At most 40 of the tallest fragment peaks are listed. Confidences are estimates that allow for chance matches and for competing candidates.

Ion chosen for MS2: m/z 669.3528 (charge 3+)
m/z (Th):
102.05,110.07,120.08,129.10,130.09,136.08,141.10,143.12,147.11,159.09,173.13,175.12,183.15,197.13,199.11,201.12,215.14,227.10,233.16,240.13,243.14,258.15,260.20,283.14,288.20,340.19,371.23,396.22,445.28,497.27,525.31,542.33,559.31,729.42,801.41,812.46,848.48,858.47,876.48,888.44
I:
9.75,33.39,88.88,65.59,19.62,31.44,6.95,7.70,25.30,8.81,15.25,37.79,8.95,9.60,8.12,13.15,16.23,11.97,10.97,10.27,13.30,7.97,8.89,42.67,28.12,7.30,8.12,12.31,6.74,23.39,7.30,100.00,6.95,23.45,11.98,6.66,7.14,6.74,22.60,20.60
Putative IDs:
1) KELTSLGFLESGSDPGQLK - 0.99
PTMs: none
Molecular formula: C88H144N22O31
Theoretical neutral mass: 2005.0368 Da
Error: -0.1 ppm
Intensity explained: 71%
Observed mass: 2005.037 Da
Stretches of unproven order: K1-E2, T4-S5, L6-G7, L9-E10, G12-D14, G16-Q17
Annotated peaks: 147.11 (y1), 260.20 (y2), 445.28 (y4), 542.33 (y5), 801.41 (y8), 888.44 (y9), 258.15 (b2), 371.23 (b3), 559.31 (b5), 729.42 (b7), 876.48 (b8), 129.10 (y1-H2O), 130.09 (y1-NH3), 525.31 (y5-NH3), 240.13 (b2-H2O), 858.47 (b8-H2O), 848.48 (a8), 173.13 (internal-SL-CO), 197.13 (internal-LT-H2O), 201.12 (internal-SL), 215.14 (internal-LT), 243.14 (internal-EL), 283.14 (internal-PGQ), 396.22 (internal-PGQL), 102.05 (Imm-E), 120.08 (Imm-F)

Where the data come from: Sample conditions: run type: standard. Precursors were fragmented using HCD. These are synthetic peptides, not a digest.